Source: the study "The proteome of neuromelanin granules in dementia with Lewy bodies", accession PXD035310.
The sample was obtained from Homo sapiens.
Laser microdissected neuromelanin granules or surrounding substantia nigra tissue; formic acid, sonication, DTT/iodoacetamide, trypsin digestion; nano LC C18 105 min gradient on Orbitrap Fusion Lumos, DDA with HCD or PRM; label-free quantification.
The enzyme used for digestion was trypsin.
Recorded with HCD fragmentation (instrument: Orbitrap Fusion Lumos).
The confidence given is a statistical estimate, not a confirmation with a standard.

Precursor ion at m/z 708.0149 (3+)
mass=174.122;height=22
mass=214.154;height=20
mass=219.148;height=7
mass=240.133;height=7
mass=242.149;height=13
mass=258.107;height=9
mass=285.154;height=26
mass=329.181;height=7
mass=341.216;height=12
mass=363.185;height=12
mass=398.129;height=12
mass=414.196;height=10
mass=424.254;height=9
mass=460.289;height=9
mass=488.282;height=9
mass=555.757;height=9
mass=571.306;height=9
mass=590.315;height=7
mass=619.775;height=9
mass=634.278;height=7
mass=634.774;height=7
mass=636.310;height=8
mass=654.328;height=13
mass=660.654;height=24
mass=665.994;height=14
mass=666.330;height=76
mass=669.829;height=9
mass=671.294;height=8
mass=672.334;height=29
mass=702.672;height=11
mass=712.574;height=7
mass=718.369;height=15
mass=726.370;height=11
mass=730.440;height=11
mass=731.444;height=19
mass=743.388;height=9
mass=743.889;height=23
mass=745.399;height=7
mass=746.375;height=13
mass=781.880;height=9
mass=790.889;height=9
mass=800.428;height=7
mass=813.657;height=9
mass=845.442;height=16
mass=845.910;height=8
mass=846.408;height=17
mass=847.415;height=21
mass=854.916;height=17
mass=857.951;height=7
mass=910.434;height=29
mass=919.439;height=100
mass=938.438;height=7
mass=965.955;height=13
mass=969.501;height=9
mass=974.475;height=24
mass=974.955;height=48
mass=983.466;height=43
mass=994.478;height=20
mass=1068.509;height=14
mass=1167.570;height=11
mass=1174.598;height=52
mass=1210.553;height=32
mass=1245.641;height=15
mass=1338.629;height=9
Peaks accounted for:
y(3) +SEK	363.185
y(5) +NL	590.315
y(6) +Q	718.369
y(7) +E	847.415
y(8) +F	994.478
y(10) +SE	1210.553
y(11)^2+ +K	669.829
y(12)^2+ +L	726.370
y(13)^2+ +E	790.889
y(14)^2+ +Q	854.916
y(15)^2+ +E	919.439
y(16)^2+ +Q	983.466
b(2) +(cam)-VQ	285.154
b(3) +E	414.196
b(5) +QE	671.294
y(13)-18^2+	781.880
y(14)-18^2+	845.910
y(14)-17^2+	846.408
y(15)-18^2+	910.434
y(16)-17^2+	974.955
internal QE	258.107
Top hit: (cam)-VQEQELKSEFEQNLSEK (0.80)
Neutral mass: 2121.023 Da